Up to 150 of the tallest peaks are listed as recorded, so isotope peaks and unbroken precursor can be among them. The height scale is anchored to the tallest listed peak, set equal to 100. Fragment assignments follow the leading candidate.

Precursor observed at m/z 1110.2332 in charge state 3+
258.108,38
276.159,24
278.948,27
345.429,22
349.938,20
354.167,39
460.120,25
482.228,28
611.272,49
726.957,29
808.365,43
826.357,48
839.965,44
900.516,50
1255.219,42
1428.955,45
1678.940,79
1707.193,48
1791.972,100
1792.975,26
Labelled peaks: internal-EQ (258.108) | y(2) (276.159) | b(3) (354.167) | b(4) (482.228) | b(5) (611.272) | b(7)-18 (808.365) | b(7) (826.357) | y(8) (900.516) | y(16) (1791.972) | y(16) isotope (1792.975)
Proposed sequence: (pyro)-QLEQEQSIELDGAINPETSHLINLGQLVEK, 0.60

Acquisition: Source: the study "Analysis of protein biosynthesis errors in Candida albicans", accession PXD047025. Taxon: Candida albicans. Enzymatic digestion was performed using trypsin. Tandem mass spectra were obtained on Q Exactive.